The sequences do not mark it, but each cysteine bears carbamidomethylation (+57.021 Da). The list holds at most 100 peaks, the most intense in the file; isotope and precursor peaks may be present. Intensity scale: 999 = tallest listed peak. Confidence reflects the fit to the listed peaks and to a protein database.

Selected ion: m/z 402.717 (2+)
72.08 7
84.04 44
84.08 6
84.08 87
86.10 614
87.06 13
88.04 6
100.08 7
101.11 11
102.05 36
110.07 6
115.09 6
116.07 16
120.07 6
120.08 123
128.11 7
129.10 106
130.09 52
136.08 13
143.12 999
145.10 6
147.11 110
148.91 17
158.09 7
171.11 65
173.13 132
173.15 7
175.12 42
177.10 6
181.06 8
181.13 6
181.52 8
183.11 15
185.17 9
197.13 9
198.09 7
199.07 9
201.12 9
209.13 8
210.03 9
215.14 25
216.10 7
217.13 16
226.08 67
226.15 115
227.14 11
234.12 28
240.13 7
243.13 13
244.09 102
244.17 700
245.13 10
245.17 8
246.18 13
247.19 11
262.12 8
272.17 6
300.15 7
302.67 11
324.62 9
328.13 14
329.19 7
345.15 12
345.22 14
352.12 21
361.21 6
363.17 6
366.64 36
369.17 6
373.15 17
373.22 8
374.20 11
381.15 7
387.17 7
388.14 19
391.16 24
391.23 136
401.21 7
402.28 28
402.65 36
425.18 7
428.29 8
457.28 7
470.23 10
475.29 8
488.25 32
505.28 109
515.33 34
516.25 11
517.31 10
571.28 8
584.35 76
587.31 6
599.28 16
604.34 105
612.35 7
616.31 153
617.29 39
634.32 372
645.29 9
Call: GLENFPK
Est. probability: 0.99
Backbone bonds with an ion: 6 of 6 | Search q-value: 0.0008 | Measured neutral mass: 803.419 Da | Order taken from the database: none
Ion assignments: 84.04 [immonium E-H2O], 84.08 [immonium K-NH3], 86.10 [immonium L/I], 87.06 [immonium N], 101.11 [immonium K], 102.05 [immonium E], 120.08 [immonium F], 129.10 [y1-H2O], 130.09 [y1-NH3], 143.12 [a2], 147.11 [y1], 171.11 [b2], 215.14 [internal-LE-CO], 216.10 [internal-EN-CO], 217.13 [internal-FP-CO], 226.08 [internal-EN-H2O], 226.15 [y2-H2O], 227.14 [y2-NH3], 234.12 [internal-NF-CO], 243.13 [internal-LE], 244.09 [internal-EN], 244.17 [y2], 245.13 [internal-FP], 262.12 [internal-NF], 300.15 [b3], 373.15 [internal-ENF-H2O], 373.22 [y3-H2O], 374.20 [y6^2], 391.16 [internal-ENF], 391.23 [y3], 488.25 [y4-NH3], 505.28 [y4], 616.31 [y5-H2O], 617.29 [y5-NH3], 634.32 [y5]

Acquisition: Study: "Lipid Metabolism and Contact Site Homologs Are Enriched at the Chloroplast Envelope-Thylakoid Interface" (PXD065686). The sample was taken from Lathyrus oleraceus. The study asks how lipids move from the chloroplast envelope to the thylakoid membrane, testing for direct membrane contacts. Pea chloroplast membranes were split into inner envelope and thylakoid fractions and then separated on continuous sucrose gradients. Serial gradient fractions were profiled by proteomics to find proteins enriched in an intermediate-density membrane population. Recorded for this sample: material: chloroplast membrane fraction; extract: sucrose gradient membrane fraction, in-gel tryptic digest. The enzyme used for digestion was trypsin. Recorded on Orbitrap Eclipse.